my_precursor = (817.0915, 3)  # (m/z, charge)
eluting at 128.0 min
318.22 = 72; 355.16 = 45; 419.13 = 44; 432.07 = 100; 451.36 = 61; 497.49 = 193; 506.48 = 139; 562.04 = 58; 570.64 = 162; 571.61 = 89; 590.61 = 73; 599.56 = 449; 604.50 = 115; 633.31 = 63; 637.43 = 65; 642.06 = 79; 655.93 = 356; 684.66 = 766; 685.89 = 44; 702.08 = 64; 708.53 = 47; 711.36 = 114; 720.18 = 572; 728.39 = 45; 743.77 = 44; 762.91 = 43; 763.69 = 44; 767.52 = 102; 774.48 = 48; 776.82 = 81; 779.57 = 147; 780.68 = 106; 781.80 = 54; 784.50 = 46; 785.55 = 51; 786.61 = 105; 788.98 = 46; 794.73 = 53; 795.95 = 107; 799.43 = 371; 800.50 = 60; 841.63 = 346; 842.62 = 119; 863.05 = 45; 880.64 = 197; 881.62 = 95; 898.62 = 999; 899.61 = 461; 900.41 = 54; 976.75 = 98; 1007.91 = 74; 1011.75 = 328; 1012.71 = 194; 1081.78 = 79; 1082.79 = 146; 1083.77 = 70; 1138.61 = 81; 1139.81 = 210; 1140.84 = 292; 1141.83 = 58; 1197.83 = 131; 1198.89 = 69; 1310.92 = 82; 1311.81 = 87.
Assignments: [(506.48, "y10^2+ or b7^2+"), (570.64, "y12^2+"), (599.56, "b9^2+"), (604.50, "y5"), (637.43, "b3"), (684.66, "b11^2+"), (708.53, "b4"), (720.18, "y15^2+ or b12^2+"), (767.52, "y7-NH3 or b13-H2O^2+"), (776.82, "b13^2+ or y16-H2O^2+"), (779.57, "b5"), (784.50, "y7"), (785.55, "y16^2+"), (841.63, "y8"), (842.62, "y8 M+1"), (880.64, "b6"), (898.62, "y9"), (899.61, "y9 M+1"), (1007.91, "b19^2+"), (1011.75, "y10 or b7"), (1082.79, "y11"), (1083.77, "y11 M+1"), (1139.81, "y12"), (1140.84, "b8"), (1141.83, "b8 M+1"), (1197.83, "b9"), (1198.89, "b9 M+1"), (1310.92, "b10")]
Peptide: [TMTpro]-FGQAATMEGIGAIGGT[Dehydrated]PPAFNR, probable
PTMs: a TMTpro tag on the N-terminus and dehydration on T16; Calculated mass: 2448.2545 Da; Error: -0.7 ppm; Explained intensity: 66%; Bonds covered: 13 of 21; Neutral mass: 2448.253 Da

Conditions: Species of origin: Homo sapiens. Sample details: strain: HEK293T; material: cell lysate, soluble fraction after heating; treatment: thermal gradient 42-62 °C (PISA). Protease for the digest: trypsin. Peptides were fragmented with CID and the spectra were recorded on Orbitrap Eclipse. Fragment m/z values are accurate only to about 0.5.